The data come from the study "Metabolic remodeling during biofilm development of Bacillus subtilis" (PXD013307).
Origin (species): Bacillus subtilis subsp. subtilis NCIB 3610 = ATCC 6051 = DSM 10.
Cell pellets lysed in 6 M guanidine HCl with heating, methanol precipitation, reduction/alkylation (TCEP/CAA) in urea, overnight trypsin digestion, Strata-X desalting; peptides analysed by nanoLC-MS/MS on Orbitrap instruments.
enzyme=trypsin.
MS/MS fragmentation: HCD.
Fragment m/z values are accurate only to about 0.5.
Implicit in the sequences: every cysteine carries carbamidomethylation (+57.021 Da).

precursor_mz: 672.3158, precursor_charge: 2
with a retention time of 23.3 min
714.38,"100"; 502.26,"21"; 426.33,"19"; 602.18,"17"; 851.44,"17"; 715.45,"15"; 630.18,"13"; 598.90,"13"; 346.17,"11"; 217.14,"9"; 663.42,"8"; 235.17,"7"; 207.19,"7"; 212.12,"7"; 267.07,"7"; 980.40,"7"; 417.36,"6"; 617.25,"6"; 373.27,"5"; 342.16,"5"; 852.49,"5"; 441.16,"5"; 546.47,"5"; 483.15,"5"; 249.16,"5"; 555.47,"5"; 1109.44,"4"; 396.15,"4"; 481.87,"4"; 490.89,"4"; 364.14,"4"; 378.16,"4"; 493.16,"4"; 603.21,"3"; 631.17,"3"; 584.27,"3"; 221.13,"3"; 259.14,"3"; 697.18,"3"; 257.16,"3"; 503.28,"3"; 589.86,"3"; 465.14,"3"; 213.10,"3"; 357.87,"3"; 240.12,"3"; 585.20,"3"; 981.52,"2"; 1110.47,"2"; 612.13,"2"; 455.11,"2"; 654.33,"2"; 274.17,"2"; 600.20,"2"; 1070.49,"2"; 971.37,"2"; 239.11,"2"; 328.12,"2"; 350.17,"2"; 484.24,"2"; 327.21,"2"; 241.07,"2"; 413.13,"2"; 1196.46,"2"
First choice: FSEEHPDEVVR
How sure: near certain
Next best: none close
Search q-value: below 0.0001; Source protein: Putative aliphatic sulfonates-binding protein (ssuA, P40400)
Matched peaks:
714.38,"100" y6+; 502.26,"21" y4+; 426.33,"19" y7++; 602.18,"17" a5+; 851.44,"17" y7+; 715.45,"15" y6+ isotope; 630.18,"13" b5+; 598.90,"13" y10++; 346.17,"11" b3-H2O+; 217.14,"9" b2-H2O+; 663.42,"8" prec-H2O++; 235.17,"7" b2+; 207.19,"7" a2+; 212.12,"7" unknown; 267.07,"7" unknown; 980.40,"7" y8+; 417.36,"6" unknown; 617.25,"6" y5+; 373.27,"5" y3+; 342.16,"5" unknown; 852.49,"5" y7+ isotope; 441.16,"5" unknown; 546.47,"5" unknown; 483.15,"5" unknown; 249.16,"5" unknown; 555.47,"5" unknown; 1109.44,"4" y9+; 396.15,"4" unknown; 481.87,"4" unknown; 490.89,"4" y8++; 364.14,"4" b3+; 378.16,"4" unknown; 493.16,"4" b4+; 603.21,"3" unknown; 631.17,"3" b5+ isotope; 584.27,"3" unknown; 221.13,"3" unknown; 259.14,"3" unknown; 697.18,"3" unknown; 257.16,"3" y2-NH3+; 503.28,"3" y4+ isotope; 589.86,"3" unknown; 465.14,"3" a4+; 213.10,"3" unknown; 357.87,"3" y6++; 240.12,"3" unknown; 585.20,"3" unknown; 981.52,"2" y8+ isotope; 1110.47,"2" y9+ isotope; 612.13,"2" b5-H2O+; 455.11,"2" unknown; 654.33,"2" unknown; 274.17,"2" y2+; 600.20,"2" y5-NH3+; 1070.49,"2" b9+; 971.37,"2" b8+; 239.11,"2" unknown; 328.12,"2" unknown; 350.17,"2" unknown; 484.24,"2" unknown; 327.21,"2" unknown; 241.07,"2" unknown; 413.13,"2" unknown; 1196.46,"2" unknown